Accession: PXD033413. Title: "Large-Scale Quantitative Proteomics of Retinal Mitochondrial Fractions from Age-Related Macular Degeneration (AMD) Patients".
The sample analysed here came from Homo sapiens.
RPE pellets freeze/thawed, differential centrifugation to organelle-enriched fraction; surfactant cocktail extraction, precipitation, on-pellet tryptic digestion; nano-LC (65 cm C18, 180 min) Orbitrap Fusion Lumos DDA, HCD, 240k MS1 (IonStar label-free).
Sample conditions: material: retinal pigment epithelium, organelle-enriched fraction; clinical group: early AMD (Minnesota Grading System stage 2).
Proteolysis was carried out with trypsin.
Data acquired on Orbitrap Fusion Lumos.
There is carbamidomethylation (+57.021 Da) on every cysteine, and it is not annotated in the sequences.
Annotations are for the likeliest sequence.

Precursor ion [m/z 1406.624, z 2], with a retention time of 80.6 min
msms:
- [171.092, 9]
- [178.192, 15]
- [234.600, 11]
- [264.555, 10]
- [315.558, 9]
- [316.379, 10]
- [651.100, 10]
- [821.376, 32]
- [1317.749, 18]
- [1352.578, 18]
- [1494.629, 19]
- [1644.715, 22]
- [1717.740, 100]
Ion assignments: 821.376 is y8+ | 1352.578 is y13+ | 1717.740 is y17+
Candidates, best first:
1) GWFTSGSSTALPGPNPSTMDSGSGDKDR, probability 60%
2) anything else, probability 40%
Measured neutral mass: 2811.233 Da